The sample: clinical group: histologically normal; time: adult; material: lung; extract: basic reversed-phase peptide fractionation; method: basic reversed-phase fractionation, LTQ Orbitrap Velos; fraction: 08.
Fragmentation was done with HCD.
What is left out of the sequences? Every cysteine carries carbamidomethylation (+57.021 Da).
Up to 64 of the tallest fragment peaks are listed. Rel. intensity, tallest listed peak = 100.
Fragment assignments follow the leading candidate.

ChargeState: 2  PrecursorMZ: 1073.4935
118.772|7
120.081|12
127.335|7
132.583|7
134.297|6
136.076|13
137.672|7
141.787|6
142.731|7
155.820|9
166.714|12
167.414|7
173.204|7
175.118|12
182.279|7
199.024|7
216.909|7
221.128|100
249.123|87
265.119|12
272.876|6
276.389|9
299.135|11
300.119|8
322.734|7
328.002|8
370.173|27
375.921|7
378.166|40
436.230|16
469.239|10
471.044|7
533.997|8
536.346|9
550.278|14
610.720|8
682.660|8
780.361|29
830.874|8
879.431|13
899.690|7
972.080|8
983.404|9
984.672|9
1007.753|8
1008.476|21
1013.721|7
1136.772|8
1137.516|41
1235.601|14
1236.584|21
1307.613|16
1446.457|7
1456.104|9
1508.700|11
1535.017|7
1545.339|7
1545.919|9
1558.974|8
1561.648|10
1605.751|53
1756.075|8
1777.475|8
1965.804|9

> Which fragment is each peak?
- 175.118: y1
- 436.230: y3
- 550.278: y4
- 780.361: y6
- 879.431: y7
- 1008.476: y8
- 1137.516: y9
- 1236.584: y10
- 1307.613: y11
- 1508.700: y13
- 1605.751: y14
- 249.123: b2
- 378.166: b3
- 221.128: a2
- 299.135: int(PSN)
- 370.173: int(PSNA)
- 469.239: int(PSNAV)
- 120.081: imm. F
- 136.076: imm. Y

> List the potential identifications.
* TFEYPSNAVEEVTQ[Deamidated]NNFR, probability 90%
* TFEYPSNAVEEVTQN[Deamidated]NFR, probability 10%

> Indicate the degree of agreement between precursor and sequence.
By calculation the m/z is 1073.4898, which means an error of +3.4 ppm.

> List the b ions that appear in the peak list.
b2 and b3.

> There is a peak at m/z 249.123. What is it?
The ion b2 accounts for m/z 249.123: the first 2 residues (TF), charge 1+.